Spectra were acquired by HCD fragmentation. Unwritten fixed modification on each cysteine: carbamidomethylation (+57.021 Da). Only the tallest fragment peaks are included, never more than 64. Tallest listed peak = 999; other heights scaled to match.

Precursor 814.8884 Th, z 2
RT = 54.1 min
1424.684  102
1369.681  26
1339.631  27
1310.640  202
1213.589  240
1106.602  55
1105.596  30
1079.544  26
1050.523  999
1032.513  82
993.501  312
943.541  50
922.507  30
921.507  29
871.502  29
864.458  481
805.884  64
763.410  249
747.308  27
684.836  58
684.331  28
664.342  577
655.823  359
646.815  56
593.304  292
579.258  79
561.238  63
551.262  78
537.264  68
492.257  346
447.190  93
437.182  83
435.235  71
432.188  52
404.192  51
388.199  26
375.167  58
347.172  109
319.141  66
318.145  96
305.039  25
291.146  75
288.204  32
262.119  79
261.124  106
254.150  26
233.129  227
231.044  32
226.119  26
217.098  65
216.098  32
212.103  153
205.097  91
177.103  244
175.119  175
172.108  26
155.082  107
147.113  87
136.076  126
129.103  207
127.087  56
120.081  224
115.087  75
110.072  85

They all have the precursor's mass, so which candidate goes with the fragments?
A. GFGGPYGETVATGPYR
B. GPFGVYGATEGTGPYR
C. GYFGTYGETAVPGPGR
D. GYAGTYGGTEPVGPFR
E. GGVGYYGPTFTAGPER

A.

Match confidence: very strong
Ions assigned:
imm(F)	120.081
int. GP-CO	127.087
imm(Y)	136.076
int. GP	155.082
y1	175.119
a2	177.103
b2	205.097
int. GGP	212.103
int. PY-CO	233.129
int. PY	261.124
b3	262.119
a4	291.146
int. GPY	318.145
b4	319.141
int. GGPY	375.167
y3	435.235
int. PYGE	447.190
y4	492.257
a6	551.262
b6	579.258
y5	593.304
y12-H2O 2+	646.815
y12 2+	655.823
y6	664.342
y13 2+	684.331
b8-H2O	747.308
y7	763.410
precursor-H2O 2+	805.884
y8	864.458
y9	993.501
y10-H2O	1032.513
y10	1050.523
y11	1213.589
y12	1310.640
y14	1424.684